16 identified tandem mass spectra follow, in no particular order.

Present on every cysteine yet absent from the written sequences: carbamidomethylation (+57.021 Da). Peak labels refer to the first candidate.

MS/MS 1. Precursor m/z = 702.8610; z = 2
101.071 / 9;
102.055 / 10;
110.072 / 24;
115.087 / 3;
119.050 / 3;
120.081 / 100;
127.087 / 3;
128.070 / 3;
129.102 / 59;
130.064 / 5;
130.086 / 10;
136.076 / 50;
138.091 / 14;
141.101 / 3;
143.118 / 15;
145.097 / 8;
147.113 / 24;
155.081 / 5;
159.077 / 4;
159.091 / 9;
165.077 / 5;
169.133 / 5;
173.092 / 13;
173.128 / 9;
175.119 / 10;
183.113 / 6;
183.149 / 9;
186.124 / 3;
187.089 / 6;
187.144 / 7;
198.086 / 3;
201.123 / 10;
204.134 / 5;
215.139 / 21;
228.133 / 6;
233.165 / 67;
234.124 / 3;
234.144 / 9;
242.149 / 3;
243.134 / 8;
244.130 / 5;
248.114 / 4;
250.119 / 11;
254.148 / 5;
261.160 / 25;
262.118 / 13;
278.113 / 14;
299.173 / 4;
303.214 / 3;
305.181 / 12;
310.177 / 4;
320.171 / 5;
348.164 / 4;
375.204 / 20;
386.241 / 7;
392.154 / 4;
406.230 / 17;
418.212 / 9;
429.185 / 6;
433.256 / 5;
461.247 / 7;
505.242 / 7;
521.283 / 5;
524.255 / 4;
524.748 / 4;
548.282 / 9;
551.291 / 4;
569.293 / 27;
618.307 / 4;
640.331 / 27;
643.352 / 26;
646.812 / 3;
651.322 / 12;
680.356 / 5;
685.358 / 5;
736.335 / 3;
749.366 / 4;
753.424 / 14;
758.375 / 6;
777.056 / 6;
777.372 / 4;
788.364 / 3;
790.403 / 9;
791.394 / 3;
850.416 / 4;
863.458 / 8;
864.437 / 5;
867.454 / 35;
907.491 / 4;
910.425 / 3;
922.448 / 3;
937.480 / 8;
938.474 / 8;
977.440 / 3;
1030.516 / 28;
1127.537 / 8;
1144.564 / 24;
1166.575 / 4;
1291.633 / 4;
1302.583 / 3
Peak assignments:
147.113	y1
234.144	y2
305.181	y3
406.230	y4
569.293	y5
640.331	y6
867.454	y8
1030.516	y9
1144.564	y10
1291.633	y11
261.160	b2
375.204	b3
129.102	y1-H2O
130.086	y1-NH3
1127.537	y10-NH3
233.165	a2
145.097	internal TA-CO
155.081	internal TA-H2O
159.077	internal AS
173.092	internal TA
228.133	internal NL
234.124	internal FN-CO
250.119	internal NY-CO
262.118	internal FN
278.113	internal NY
299.173	internal NLA
392.154	internal NYN
505.242	internal NYNL
120.081	Imm-F
136.076	Imm-Y
Top hit: LFNYNLAYTASK
Chance of being right: 0.99
Modified residues: none
Bonds covered: 10 of 11
Residues the ladder does not order: N5-L6

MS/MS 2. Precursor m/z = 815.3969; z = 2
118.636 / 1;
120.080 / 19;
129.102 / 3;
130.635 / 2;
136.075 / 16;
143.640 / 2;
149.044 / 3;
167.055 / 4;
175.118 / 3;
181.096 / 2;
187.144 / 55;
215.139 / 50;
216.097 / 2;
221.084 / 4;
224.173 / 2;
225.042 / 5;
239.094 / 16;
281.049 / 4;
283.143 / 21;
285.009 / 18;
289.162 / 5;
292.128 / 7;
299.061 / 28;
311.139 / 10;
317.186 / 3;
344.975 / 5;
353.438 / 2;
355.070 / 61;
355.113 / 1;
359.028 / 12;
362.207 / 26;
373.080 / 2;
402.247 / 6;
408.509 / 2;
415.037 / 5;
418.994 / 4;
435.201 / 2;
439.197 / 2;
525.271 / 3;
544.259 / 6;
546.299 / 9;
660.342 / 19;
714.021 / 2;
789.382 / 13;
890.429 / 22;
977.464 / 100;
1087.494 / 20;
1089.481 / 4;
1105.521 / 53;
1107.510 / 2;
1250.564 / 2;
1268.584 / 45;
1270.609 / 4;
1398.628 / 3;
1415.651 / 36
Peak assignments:
175.118	y1
289.162	y2
402.247	y3
546.299	y5
660.342	y6
789.382	y7
890.429	y8
977.464	y9
1105.521	y10
1268.584	y11
1415.651	y12
215.139	b2
362.207	b3
525.271	b4
544.259	y10-H2O^2
1250.564	y11-H2O
1398.628	y12-NH3
187.144	a2
216.097	internal QS
283.143	internal FY-CO
292.128	internal YQ
311.139	internal FY
439.197	internal FYQ
120.080	Imm-F
136.075	Imm-Y
Top hit: TIFYQSTENGSINR
Chance of being right: 0.99
Modified residues: none
Bonds covered: 11 of 13
Residues the ladder does not order: T1-I2, G10-S11

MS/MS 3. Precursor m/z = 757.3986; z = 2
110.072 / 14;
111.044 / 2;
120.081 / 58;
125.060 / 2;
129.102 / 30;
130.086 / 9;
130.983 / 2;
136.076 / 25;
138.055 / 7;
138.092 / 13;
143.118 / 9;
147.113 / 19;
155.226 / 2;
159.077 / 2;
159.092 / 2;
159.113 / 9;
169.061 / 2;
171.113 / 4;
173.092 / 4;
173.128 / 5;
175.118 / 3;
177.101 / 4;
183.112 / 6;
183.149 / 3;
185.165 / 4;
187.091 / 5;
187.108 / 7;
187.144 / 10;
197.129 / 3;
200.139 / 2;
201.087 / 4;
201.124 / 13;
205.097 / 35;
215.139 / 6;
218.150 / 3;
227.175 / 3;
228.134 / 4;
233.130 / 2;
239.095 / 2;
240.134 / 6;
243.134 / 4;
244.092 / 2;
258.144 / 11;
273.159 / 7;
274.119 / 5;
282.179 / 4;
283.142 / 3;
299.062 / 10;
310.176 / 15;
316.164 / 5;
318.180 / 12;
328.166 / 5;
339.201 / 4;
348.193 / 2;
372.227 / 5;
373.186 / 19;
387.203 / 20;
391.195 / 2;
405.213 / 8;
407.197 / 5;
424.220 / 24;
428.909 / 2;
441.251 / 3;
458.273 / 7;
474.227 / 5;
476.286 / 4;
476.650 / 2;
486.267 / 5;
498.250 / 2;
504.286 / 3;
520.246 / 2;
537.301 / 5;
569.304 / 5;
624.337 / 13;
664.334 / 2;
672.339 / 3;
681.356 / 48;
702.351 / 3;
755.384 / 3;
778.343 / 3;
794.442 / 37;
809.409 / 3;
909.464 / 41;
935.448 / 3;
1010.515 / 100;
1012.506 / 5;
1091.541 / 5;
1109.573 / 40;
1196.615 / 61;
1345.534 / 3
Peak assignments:
147.113	y1
310.176	y2
424.220	y3
537.301	y4
624.337	y5
681.356	y6
794.442	y7
909.464	y8
1010.515	y9
1109.573	y10
1196.615	y11
205.097	b2
318.180	b3
405.213	b4
504.286	b5
129.102	y1-H2O
130.086	y1-NH3
407.197	y3-NH3
664.334	y6-NH3
387.203	b4-H2O
486.267	b5-H2O
702.351	b7-H2O
177.101	a2
476.286	a5
143.118	internal GL-CO
159.113	internal SV-CO
171.113	internal GL
173.128	internal LS-CO
183.112	internal LS-H2O
187.108	internal SV
200.139	internal IN-CO
201.124	internal LS
228.134	internal IN
240.134	internal GLS-H2O
258.144	internal GLS
391.195	internal INY
120.081	Imm-F
136.076	Imm-Y
Top hit: FGLSVTDIGSINYK
Chance of being right: 0.99
Modified residues: none
Bonds covered: 12 of 13
Residues the ladder does not order: F1-G2

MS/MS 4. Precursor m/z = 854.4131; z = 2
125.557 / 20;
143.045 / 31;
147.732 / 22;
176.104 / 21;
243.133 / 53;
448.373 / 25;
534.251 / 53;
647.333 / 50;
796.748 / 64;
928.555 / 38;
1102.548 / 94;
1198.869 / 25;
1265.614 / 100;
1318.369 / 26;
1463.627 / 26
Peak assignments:
534.251	y4
647.333	y5
1102.548	y9
1265.614	y10
243.133	b2
Top hit: LEEAYNNNIITEER
Chance of being right: 0.90
Modified residues: none
Bonds covered: 5 of 13
Residues the ladder does not order: L1-E2, E3-A4, N6-I9, T11-R14

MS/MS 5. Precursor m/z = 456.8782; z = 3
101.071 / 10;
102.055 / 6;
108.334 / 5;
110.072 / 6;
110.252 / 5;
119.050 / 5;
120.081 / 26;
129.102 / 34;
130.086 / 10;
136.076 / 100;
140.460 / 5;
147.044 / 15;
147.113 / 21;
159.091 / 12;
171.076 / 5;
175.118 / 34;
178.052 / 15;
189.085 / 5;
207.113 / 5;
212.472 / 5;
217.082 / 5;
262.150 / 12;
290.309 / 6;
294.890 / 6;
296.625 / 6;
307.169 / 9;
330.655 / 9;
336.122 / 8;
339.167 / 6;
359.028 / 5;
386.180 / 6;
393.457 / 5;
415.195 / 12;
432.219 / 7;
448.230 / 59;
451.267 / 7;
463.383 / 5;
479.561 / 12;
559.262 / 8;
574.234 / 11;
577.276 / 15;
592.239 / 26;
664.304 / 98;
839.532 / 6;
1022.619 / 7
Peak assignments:
175.118	y1
262.150	y2
448.230	y3
577.276	y4
664.304	y5
592.239	b5
296.625	b5^2
559.262	y4-H2O
574.234	b5-H2O
189.085	internal SE-CO
217.082	internal SE
102.055	Imm-E
159.091	Imm-W
Top hit: M(ox)NKDSISEWSR
Chance of being right: 0.99
Modified residues: oxidation on M1
Bonds covered: 6 of 10
Residues the ladder does not order: M1-S5

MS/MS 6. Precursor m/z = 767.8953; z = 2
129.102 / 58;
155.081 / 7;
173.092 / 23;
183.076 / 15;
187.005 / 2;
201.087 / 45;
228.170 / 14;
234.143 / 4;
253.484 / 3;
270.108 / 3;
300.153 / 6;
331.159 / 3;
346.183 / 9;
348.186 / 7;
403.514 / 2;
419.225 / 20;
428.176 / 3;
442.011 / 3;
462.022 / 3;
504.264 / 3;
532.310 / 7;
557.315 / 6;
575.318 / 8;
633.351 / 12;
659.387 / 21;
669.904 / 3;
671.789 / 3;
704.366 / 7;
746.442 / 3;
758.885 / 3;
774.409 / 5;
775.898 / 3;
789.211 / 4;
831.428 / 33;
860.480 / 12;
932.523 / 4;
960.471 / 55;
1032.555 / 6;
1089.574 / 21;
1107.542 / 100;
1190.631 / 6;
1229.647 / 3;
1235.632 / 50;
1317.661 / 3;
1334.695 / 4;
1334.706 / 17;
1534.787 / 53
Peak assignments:
532.310	y5
774.409	y7
1235.632	y11
1334.706	y12
201.087	b2
300.153	b3
129.102	y1-H2O
183.076	b2-H2O
173.092	a2
758.885	precursor-H2O^2
1534.787	precursor
Top hit: EAVNYALQNKADAK
Chance of being right: 0.90
Modified residues: none
Bonds covered: 4 of 13
Residues the ladder does not order: E1-A2, N4-L7, Q8-N9, K10-K14

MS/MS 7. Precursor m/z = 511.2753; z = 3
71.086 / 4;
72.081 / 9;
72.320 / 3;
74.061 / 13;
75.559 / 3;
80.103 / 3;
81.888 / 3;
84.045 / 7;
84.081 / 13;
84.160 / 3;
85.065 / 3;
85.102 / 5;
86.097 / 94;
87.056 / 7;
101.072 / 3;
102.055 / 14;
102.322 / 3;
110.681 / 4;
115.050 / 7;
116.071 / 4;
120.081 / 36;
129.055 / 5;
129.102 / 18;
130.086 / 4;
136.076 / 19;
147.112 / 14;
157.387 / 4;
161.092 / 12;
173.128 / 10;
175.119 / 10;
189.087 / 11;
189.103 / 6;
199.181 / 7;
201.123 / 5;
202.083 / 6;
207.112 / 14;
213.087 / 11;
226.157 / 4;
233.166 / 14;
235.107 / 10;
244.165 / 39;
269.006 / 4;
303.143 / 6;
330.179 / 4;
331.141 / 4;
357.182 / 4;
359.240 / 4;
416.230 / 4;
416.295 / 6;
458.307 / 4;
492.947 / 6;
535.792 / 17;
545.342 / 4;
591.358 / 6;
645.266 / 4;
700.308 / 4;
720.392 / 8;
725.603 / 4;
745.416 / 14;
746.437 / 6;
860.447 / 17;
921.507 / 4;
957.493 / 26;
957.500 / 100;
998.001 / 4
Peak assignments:
147.112	y1
74.061	y1^2
416.295	y3
545.342	y4
745.416	y6
860.447	y7
957.500	y8
535.792	y9^2
115.050	b2
202.083	b3
129.102	y1-H2O
130.086	y1-NH3
331.141	b4-H2O
87.056	a2
207.112	internal SF-CO
213.087	internal PD
235.107	internal SF
84.045	Imm-E-H2O
84.081	Imm-K-NH3
86.097	Imm-L/I
102.055	Imm-E
120.081	Imm-F
Top hit: GGSFLLPDAEEIRK
Chance of being right: 0.99
Modified residues: none
Bonds covered: 9 of 13
Residues the ladder does not order: F4-L5, A9-E10, I12-R13

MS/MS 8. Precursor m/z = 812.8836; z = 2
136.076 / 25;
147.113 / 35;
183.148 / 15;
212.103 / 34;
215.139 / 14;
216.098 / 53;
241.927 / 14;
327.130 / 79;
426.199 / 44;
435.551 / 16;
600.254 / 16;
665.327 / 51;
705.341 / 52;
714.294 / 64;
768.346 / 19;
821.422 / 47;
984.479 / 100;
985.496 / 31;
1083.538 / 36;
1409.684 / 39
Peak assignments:
147.113	y1
665.327	y6
821.422	y8
984.479	y9
1083.538	y10
1409.684	y13
705.341	y13^2
216.098	b2
212.103	internal NP
327.130	internal PND
426.199	internal PNDV
136.076	Imm-Y
Top hit: TNPNDVYGVGNAFEK
Chance of being right: 0.90
Modified residues: none
Bonds covered: 6 of 14
Residues the ladder does not order: T1-N2, P3-D5, G8-V9, G10-E14

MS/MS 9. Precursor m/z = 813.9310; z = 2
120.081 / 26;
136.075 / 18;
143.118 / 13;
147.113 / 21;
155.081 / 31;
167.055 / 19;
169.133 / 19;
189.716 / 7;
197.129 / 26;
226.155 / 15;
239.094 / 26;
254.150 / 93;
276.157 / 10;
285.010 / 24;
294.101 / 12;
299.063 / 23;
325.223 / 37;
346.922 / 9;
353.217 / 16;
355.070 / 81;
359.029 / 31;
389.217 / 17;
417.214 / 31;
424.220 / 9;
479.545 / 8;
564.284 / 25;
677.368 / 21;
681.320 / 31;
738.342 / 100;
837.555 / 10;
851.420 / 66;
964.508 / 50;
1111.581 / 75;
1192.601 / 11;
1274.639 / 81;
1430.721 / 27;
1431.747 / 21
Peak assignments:
147.113	y1
276.157	y2
681.320	y6
738.342	y7
851.420	y8
964.508	y9
1111.581	y10
1274.639	y11
1430.721	y13
197.129	b2
254.150	b3
353.217	b4
417.214	y8-H2O^2
169.133	a2
226.155	a3
325.223	a4
155.081	internal PG
424.220	internal YFL
564.284	internal PGVYF
677.368	internal PGVYFL
120.081	Imm-F
136.075	Imm-Y
Top hit: VPGVYFLLGGSNFEK
Chance of being right: 0.99
Modified residues: none
Bonds covered: 10 of 14
Residues the ladder does not order: V1-P2, G10-F13

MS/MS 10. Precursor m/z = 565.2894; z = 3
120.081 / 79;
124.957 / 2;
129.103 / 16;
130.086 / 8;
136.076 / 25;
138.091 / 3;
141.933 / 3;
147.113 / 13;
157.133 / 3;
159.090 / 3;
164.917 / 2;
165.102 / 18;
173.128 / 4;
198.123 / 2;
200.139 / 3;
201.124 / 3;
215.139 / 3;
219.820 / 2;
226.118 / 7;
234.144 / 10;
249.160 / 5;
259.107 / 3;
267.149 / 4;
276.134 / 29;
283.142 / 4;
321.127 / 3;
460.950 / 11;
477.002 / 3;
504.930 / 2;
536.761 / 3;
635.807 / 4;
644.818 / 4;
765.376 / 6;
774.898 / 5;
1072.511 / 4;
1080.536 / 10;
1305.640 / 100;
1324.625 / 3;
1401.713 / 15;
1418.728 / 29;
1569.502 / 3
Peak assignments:
147.113	y1
234.144	y2
1080.536	y9
1305.640	y11
1418.728	y12
276.134	b2
129.103	y1-H2O
130.086	y1-NH3
644.818	y11-NH3^2
1401.713	y12-NH3
259.107	b2-NH3
765.376	b13-H2O^2
198.123	internal PQ-CO
226.118	internal PQ
283.142	internal PQG
120.081	Imm-F
Top hit: FQLPQGFVREEESK
Chance of being right: 0.90
Modified residues: none
Bonds covered: 5 of 13
Residues the ladder does not order: F1-Q2, P4-Q5, G6-E12

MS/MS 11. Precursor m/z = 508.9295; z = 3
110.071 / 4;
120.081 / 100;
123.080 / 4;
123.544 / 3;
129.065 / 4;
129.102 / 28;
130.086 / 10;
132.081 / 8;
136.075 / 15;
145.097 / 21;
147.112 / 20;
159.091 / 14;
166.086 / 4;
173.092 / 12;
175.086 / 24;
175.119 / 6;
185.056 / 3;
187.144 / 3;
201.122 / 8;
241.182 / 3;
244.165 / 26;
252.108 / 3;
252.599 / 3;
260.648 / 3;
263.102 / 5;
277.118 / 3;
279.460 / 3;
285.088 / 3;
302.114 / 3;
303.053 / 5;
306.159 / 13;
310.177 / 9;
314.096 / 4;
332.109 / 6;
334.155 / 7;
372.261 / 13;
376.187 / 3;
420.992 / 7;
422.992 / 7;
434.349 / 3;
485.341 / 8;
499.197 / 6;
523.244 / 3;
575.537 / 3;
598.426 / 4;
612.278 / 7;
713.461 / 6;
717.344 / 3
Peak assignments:
147.112	y1
244.165	y2
372.261	y3
485.341	y4
598.426	y5
713.461	y6
334.155	b2
129.102	y1-H2O
130.086	y1-NH3
306.159	a2
263.102	internal FD
277.118	internal EF
302.114	internal WD
314.096	internal DSE-H2O
332.109	internal DSE
376.187	internal FDI
120.081	Imm-F
159.091	Imm-W
Top hit: FWDSEFDILKPK
Chance of being right: 0.99
Modified residues: none
Bonds covered: 7 of 11
Residues the ladder does not order: F1-W2, D3-F6

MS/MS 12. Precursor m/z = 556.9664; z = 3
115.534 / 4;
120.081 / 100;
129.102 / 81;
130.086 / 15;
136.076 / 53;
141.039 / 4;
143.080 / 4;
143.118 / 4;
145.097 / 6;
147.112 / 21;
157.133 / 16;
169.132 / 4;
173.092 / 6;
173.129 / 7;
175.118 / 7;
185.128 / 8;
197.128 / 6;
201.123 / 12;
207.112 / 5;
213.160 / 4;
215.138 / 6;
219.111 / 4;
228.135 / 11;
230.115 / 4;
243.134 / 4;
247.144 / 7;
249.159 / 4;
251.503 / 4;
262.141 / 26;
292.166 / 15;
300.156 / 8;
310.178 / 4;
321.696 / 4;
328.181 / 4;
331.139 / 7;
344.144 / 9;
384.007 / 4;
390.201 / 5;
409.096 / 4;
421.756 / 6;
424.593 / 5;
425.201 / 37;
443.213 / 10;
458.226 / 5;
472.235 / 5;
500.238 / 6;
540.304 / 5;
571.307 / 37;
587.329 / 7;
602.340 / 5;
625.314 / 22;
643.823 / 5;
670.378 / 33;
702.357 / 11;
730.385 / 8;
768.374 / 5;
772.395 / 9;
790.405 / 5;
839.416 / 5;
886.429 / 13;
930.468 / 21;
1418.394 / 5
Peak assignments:
262.141	y2
425.201	y3
625.314	y5
772.395	y6
886.429	y7
458.226	b4
571.307	b5
670.378	b6
173.129	internal SL-CO
201.123	internal SL
213.160	internal IV
228.135	internal IN
292.166	internal YK
344.144	internal DDI
443.213	internal DDIV
120.081	Imm-F
136.076	Imm-Y
Top hit: VKDDIVINFSLYKD
Chance of being right: 0.99
Modified residues: none
Bonds covered: 8 of 13
Residues the ladder does not order: V1-D4, S10-L11, K13-D14

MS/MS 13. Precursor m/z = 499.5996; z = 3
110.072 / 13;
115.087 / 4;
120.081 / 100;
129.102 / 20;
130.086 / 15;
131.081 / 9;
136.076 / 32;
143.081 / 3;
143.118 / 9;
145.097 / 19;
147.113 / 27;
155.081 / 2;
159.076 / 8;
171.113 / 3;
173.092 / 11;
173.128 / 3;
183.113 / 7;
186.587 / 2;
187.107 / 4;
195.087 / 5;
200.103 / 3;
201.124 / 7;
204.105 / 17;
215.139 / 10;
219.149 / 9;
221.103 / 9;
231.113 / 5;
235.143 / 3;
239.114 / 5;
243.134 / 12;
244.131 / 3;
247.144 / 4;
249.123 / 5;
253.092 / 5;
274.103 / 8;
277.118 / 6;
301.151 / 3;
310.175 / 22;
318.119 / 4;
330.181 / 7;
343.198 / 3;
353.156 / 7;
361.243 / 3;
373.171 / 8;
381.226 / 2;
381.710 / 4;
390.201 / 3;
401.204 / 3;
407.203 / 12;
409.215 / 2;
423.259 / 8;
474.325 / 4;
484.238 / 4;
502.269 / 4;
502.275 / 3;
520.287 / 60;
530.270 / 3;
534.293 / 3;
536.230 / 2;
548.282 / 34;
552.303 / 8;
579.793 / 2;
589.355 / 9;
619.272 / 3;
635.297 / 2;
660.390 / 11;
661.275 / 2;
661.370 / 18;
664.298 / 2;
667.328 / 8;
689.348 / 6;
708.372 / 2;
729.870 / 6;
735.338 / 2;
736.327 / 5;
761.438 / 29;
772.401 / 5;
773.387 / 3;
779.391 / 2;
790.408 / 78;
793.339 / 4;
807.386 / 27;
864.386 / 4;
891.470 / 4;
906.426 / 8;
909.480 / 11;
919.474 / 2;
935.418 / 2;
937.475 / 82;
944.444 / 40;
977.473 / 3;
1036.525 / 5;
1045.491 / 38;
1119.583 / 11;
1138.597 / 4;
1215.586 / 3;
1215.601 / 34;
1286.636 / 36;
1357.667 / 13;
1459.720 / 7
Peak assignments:
147.113	y1
361.243	y3
474.325	y4
589.355	y5
660.390	y6
761.438	y7
381.226	y7^2
159.076	b2
274.103	b3
373.171	b4
536.230	b5
129.102	y1-H2O
130.086	y1-NH3
619.272	b6-H2O
131.081	a2
136.076	Imm-Y
Top hit: SADVYTVTADLTIK
Chance of being right: 0.90
Modified residues: none
Bonds covered: 10 of 13
Residues the ladder does not order: S1-A2, T6-V7, T12-I13

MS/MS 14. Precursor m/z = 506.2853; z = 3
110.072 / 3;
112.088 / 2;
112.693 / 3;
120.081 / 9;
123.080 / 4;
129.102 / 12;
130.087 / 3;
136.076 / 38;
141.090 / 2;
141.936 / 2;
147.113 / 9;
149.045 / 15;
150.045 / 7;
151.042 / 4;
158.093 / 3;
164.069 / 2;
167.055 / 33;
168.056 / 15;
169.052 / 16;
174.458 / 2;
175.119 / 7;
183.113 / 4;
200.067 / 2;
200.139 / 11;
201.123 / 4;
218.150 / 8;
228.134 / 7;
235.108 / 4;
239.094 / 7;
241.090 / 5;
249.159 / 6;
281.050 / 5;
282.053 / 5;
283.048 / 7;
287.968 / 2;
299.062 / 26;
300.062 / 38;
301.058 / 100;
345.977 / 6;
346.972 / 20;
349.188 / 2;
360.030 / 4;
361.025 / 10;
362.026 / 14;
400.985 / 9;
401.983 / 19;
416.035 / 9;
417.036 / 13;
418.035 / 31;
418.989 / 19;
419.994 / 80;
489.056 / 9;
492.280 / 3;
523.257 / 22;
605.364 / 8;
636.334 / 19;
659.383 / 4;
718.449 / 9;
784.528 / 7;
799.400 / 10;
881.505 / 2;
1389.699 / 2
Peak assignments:
147.113	y1
218.150	y2
349.188	y3
523.257	y5
636.334	y6
799.400	y7
492.280	b4
605.364	b5
718.449	b6
881.505	b7
129.102	y1-H2O
130.087	y1-NH3
200.139	y2-H2O
201.123	y2-NH3
136.076	Imm-Y
Top hit: KYTVLLYLSSMAK
Chance of being right: 0.99
Modified residues: none
Bonds covered: 8 of 12
Residues the ladder does not order: K1-V4

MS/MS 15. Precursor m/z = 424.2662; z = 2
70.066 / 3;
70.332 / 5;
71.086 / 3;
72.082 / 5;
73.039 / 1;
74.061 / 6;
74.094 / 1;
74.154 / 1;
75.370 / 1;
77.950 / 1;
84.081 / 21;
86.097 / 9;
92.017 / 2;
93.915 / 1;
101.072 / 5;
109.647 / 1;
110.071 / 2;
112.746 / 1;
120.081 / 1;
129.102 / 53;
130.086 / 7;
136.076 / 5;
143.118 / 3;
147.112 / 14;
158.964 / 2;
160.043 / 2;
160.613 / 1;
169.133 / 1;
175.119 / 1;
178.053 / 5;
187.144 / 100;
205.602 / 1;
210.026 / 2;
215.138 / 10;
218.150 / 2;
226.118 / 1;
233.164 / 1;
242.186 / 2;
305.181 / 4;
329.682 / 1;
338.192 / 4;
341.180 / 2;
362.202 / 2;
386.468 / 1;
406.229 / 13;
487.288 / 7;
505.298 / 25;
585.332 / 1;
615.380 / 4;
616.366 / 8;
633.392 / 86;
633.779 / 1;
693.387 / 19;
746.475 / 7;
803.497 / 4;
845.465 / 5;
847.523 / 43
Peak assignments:
147.112	y1
218.150	y2
305.181	y3
406.229	y4
505.298	y5
633.392	y6
746.475	y7
215.138	b2
129.102	y1-H2O
130.086	y1-NH3
487.288	y5-H2O
615.380	y6-H2O
616.366	y6-NH3
74.061	a1
187.144	a2
847.523	precursor
242.186	internal IK
72.082	Imm-V
84.081	Imm-K-NH3
86.097	Imm-L/I
Top hit: TIKVTSAK
Chance of being right: 0.99
Modified residues: none
Bonds covered: 7 of 7
Residues the ladder does not order: none

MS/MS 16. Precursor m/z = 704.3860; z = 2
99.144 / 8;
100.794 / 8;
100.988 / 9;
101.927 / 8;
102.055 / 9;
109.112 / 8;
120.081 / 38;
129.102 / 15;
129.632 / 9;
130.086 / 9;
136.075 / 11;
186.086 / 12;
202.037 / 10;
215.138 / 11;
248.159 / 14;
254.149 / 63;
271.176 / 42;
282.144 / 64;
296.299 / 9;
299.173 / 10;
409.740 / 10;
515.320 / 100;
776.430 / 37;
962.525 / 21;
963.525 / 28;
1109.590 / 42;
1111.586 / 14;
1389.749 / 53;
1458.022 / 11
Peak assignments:
248.159	y2
962.525	y8
1109.590	y9
186.086	b2
299.173	b3
129.102	y1-H2O
130.086	y1-NH3
282.144	b3-NH3
271.176	a3
102.055	Imm-E
120.081	Imm-F
Top hit: ANIFVNKPFETK
Chance of being right: 0.90
Modified residues: none
Bonds covered: 4 of 11
Residues the ladder does not order: A1-N2, V5-E10, T11-K12

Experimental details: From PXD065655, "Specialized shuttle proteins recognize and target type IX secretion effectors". Material from Flavobacterium johnsoniae was analysed. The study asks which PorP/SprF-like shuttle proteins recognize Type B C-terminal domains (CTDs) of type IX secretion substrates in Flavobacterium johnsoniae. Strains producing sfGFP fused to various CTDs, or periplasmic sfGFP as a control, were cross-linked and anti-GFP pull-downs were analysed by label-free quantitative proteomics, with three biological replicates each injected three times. The protease used was trypsin. Instrument for these spectra: Q Exactive Plus. The peak lists were processed by MaxQuant, which moves fragments of known charge to their 1+ m/z.